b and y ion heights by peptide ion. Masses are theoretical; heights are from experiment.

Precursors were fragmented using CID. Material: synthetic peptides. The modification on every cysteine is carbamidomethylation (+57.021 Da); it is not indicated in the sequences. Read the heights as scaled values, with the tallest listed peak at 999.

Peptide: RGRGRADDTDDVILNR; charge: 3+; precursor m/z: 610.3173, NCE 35
175.119 16 y1+
185.619 4 b3++
214.130 14 b2+
258.169 2 y4++
289.162 20 y2+
292.180 165 b5++
365.216 29 y6++
370.231 21 b3+
385.212 999 b7++
402.246 33 y3+
422.730 8 y7++
427.252 17 b4+
442.726 406 b8++
473.254 6 y8++
493.250 61 b9++
515.330 78 y4+
530.767 38 y9++
550.763 679 b10++
583.354 37 b5+
608.277 1 b11++
614.398 440 y5+
657.811 26 b12++
701.850 27 y12++
714.353 50 b13++
729.425 640 y6+
730.360 325 y13++
769.418 16 b7+
770.895 29 b14++
827.916 113 b15++
836.922 51 y15++
844.452 37 y7+
884.445 6 b8+
945.500 497 y8+
985.492 3 b9+
1060.527 413 y9+
1100.519 1 b10+
1175.554 23 y10+
1246.591 17 y11+
1427.699 1 b13+

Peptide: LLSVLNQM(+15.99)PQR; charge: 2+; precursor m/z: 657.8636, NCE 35
227.175 65 b2+
303.178 16 y2+
314.207 55 b3+
338.166 4 y5++
395.187 239 y6++
400.230 999 y3+
413.276 111 b4+
451.729 107 y7++
501.263 105 y8++
526.360 154 b5+
544.779 581 y9++
547.266 448 y4+
601.322 71 y10++
640.403 236 b6+
675.324 260 y5+
768.461 105 b7+
789.367 691 y6+
902.451 426 y7+
915.497 345 b8+
1001.520 90 y8+
1012.550 12 b9+
1088.552 191 y9+
1140.608 88 b10+

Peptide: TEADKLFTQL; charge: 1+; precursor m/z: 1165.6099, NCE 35
361.208 21 y3+
417.162 84 b4+
508.277 11 y4+
545.257 230 b5+
621.361 25 y5+
658.341 751 b6+
749.456 224 y6+
805.409 946 b7+
864.483 125 y7+
906.457 731 b8+
935.520 313 y8+
1034.515 999 b9+
1064.562 1 y9+

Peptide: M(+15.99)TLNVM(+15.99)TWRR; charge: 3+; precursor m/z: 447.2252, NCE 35
166.114 13 y2++
175.119 37 y1+
249.090 124 b2+
259.153 22 y3++
309.677 17 y4++
331.220 13 y2+
362.174 57 b3+
383.195 145 y5++
432.729 210 y6++
476.217 22 b4+
489.751 568 y7++
517.299 22 y3+
546.293 999 y8++
575.286 23 b5+
583.278 11 b9++
596.816 360 y9++
618.347 20 y4+
722.321 18 b6+
765.382 25 y5+
823.369 6 b7+
1091.578 2 y8+

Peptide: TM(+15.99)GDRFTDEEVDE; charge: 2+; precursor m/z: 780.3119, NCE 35
249.090 11 b2+
263.087 109 y2+
306.112 2 b3+
362.156 56 y3+
413.182 1 b7++
421.139 14 b4+
470.695 25 b8++
491.198 41 y4+
535.216 35 b9++
570.246 5 y9++
577.240 50 b5+
599.738 634 b10++
620.241 39 y5+
627.760 17 y10++
649.272 565 b11++
656.270 7 y11++
706.785 999 b12++
724.308 59 b6+
729.788 7 y12++
735.268 33 y6+
825.356 96 b7+
836.316 34 y7+
940.383 139 b8+
983.384 19 y8+
1069.426 178 b9+
1139.485 18 y9+
1198.468 305 b10+
1254.512 3 y10+
1297.536 356 b11+
1311.534 60 y11+
1412.563 13 b12+
1458.569 1 y12+

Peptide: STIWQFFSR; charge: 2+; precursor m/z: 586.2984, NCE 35
175.119 17 y1+
189.087 36 b2+
262.151 135 y2+
302.171 58 b3+
342.677 1 y5++
409.219 209 y3+
435.716 79 y6++
488.250 185 b4+
492.259 630 y7++
542.782 20 y8++
556.288 436 y4+
616.309 105 b5+
684.346 552 y5+
763.377 88 b6+
870.426 999 y6+
910.446 84 b7+
983.510 210 y7+
997.478 32 b8+
1084.557 1 y8+

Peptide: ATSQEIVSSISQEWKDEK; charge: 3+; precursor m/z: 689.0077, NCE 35
260.124 5 b3+
260.142 5 y4++
276.155 54 y2+
353.182 24 y5++
388.183 10 b4+
391.182 9 y3+
417.703 4 y6++
517.225 24 b5+
519.277 5 y4+
525.249 15 y8++
630.309 18 b6+
668.823 168 y11++
705.357 11 y5+
718.357 232 y12++
729.378 16 b7+
774.899 251 y13++
816.410 8 b8+
834.399 13 y6+
837.920 10 b15++
839.420 334 y14++
895.434 76 b16++
903.442 174 b9+
903.449 174 y15++
946.965 999 y16++
959.955 7 b17++
962.458 8 y7+
997.489 29 y17++
1016.526 2 b10+
1049.490 9 y8+
1103.558 3 b11+
1162.574 4 y9+
1231.616 32 b12+
1249.606 2 y10+
1336.638 1 y11+
1435.706 2 y12+
1546.738 2 b14+

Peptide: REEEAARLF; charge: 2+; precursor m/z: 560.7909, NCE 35
166.086 65 y1+
253.658 8 y4++
279.170 75 y2+
286.151 73 b2+
289.176 2 y5++
308.140 20 b5++
343.659 13 b6++
353.698 6 y6++
415.194 191 b3+
418.219 64 y7++
421.709 999 b7++
435.271 40 y3+
478.251 392 b8++
482.740 41 y8++
506.309 36 y4+
544.236 379 b4+
577.346 317 y5+
615.273 138 b5+
686.310 166 b6+
706.388 240 y6+
835.431 154 y7+
955.496 73 b8+
964.473 106 y8+

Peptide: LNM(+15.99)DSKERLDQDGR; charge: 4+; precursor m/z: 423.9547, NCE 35
174.087 1 y3++
175.119 2 y1+
228.134 20 b2+
232.140 64 y2+
238.117 1 y4++
295.630 1 y5++
330.827 3 b8+++
347.167 8 y3+
353.165 2 b6++
368.522 2 b9+++
372.863 5 y9+++
375.170 4 b3+
401.874 999 y10+++
406.864 45 b10+++
417.687 6 b7++
430.223 5 y7++
440.216 6 y11+++
449.550 6 b11+++
475.226 27 y4+
487.893 59 b12+++
489.228 139 y12+++
490.197 262 b4+
494.744 51 y8++
495.737 9 b8++
506.900 12 b13+++
527.242 460 y13+++
552.279 1 b9++
558.791 4 y9++
577.229 2 b5+
590.253 1 y5+
602.307 6 y10++
609.793 3 b10++
659.821 12 y11++
673.822 1 b11++
705.324 1 b6+
733.339 1 y12++
990.467 1 b8+
1116.576 1 y9+